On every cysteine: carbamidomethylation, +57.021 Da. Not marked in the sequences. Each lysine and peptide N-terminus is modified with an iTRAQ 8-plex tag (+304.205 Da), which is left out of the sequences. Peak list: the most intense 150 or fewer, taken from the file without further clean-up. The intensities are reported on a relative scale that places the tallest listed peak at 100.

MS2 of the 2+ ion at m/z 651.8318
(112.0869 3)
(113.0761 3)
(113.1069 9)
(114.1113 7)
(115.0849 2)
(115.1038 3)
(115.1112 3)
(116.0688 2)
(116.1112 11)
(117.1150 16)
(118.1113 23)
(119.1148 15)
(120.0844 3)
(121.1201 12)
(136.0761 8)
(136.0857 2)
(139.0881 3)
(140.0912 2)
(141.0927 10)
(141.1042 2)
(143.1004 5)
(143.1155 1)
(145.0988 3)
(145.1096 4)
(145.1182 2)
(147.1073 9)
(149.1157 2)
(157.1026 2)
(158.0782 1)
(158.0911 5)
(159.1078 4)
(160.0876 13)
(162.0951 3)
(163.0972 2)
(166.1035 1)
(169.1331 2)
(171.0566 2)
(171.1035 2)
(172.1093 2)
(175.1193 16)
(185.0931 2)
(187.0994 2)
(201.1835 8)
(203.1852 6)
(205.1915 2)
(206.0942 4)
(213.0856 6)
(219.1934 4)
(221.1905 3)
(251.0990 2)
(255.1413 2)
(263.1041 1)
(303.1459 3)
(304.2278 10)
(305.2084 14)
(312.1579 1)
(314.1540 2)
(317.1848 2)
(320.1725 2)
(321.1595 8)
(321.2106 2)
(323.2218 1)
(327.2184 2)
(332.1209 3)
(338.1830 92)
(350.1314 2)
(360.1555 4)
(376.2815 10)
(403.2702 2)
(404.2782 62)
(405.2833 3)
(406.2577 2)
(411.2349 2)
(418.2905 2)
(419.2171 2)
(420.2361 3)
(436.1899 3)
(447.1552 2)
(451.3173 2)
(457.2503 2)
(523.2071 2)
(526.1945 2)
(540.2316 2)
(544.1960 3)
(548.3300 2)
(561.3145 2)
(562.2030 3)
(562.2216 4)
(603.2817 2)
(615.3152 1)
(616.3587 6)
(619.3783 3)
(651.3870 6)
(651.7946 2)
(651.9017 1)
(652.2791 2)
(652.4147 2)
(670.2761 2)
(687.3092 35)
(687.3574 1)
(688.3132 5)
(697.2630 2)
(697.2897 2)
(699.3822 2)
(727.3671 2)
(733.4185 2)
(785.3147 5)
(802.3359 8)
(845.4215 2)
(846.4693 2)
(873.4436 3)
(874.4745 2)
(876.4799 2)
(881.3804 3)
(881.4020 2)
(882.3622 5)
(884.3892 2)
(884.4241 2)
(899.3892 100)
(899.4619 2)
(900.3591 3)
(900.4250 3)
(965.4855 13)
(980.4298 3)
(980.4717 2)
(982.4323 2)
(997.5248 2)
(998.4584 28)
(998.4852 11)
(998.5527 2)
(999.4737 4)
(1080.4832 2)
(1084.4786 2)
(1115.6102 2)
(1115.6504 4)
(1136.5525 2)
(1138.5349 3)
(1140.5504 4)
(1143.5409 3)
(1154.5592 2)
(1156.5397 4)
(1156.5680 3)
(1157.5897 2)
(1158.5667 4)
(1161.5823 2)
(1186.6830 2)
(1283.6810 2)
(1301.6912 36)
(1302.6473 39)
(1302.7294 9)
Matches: {"VPDFSDYR": 0.99}
Modifications: only the fixed ones | Elemental formula: C52[13C]7H87N14[15N]O18 | Theoretical neutral mass: 1301.6559 Da | Explained intensity: 55% | Bond coverage: 6 of 7 | Protein: Cytochrome b-c1 complex subunit Rieske, mitochondrial (Uqcrfs1, Q9CR68) | Observed mass: 1301.649 Da | Order not shown by the fragments: S5-D6
Fragment annotation: y1 = 175.12, y2 = 338.18, y4 = 540.23, y5 = 687.31, y6 = 802.34, y7 = 899.39, b1 = 404.28, b3 = 616.36, b6 = 965.49, y1-NH3 = 158.09, y2-H2O = 320.17, y2-NH3 = 321.16, y3-NH3 = 436.19, y4-NH3 = 523.21, y5-NH3 = 670.28, y6-NH3 = 785.31, y7-H2O = 881.38, y7-NH3 = 882.36, a1 = 376.28, int(PD-CO) = 185.09, int(PD) = 213.09, int(DF) = 263.10, int(DFS-H2O) = 332.12, int(DFS) = 350.13, int(PDF) = 360.16, imm. R-NH3 = 112.09, imm. Y = 136.08, tag reporter = 113.11, tag reporter = 114.11, tag reporter = 115.10, tag reporter = 115.11, tag reporter = 116.11, tag reporter = 117.12, tag reporter = 118.11, tag reporter = 119.11, tag reporter = 121.12, b1 13C = 405.28, y5 13C = 688.31

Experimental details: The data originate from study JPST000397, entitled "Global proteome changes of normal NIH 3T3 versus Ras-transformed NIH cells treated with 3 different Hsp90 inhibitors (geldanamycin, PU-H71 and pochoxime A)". Organism of origin: Mus musculus. Sample conditions: material: cultured fibroblast cells; time: 24 h treatment; medium: DMEM with 10% fetal bovine serum; mixed in run: normal NIH-3T3 and Ras-transformed NIH-3T3 cells treated with vehicle (DMSO), geldanamycin, PU-H71 or pochoxime A. Peptides were generated by digestion with trypsin. Tandem mass spectra were obtained on TripleTOF 5600.